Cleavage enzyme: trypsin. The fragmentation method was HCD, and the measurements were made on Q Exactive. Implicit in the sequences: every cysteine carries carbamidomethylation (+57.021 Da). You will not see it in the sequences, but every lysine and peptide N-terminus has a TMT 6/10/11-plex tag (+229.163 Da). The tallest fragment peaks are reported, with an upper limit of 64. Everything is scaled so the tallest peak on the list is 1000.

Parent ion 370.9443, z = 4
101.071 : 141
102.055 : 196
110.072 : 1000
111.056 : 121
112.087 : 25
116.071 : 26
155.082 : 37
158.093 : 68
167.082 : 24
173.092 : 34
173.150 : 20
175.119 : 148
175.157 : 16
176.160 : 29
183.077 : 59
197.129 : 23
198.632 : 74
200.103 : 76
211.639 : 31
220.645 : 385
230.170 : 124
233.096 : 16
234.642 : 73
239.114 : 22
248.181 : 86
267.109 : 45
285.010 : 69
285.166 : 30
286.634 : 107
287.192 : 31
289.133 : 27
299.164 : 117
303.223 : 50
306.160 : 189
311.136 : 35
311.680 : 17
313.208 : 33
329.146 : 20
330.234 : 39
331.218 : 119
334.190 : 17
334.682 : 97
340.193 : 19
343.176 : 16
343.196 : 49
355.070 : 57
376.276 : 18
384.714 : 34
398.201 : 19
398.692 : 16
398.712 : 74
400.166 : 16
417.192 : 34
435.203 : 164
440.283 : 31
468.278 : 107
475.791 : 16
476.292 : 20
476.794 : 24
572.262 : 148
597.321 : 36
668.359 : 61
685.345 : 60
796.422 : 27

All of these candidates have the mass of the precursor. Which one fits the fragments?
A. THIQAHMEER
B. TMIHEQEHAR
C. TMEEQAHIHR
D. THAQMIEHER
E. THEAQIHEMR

E, sequence THEAQIHEMR.

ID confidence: 99%
Assigned peaks:
m/z 175.119: y1
m/z 306.160: y2
m/z 435.203: y3
m/z 572.262: y4
m/z 286.634: y4++
m/z 685.345: y5
m/z 343.176: y5++
m/z 331.218: b1
m/z 468.278: b2
m/z 234.642: b2++
m/z 597.321: b3
m/z 299.164: b3++
m/z 668.359: b4
m/z 334.682: b4++
m/z 796.422: b5
m/z 398.712: b5++
m/z 158.093: y1-NH3
m/z 289.133: y2-NH3
m/z 417.192: y3-H2O
m/z 398.201: y6-H2O++
m/z 398.692: y6-NH3++
m/z 303.223: a1
m/z 440.283: a2
m/z 200.103: internal-AQ
m/z 239.114: internal-HE-CO
m/z 267.109: internal-HE
m/z 311.136: internal-EAQ-H2O
m/z 329.146: internal-EAQ
m/z 101.071: imm(Q)
m/z 102.055: imm(E)
m/z 110.072: imm(H)
m/z 112.087: imm(R-NH3)
m/z 230.170: whole tag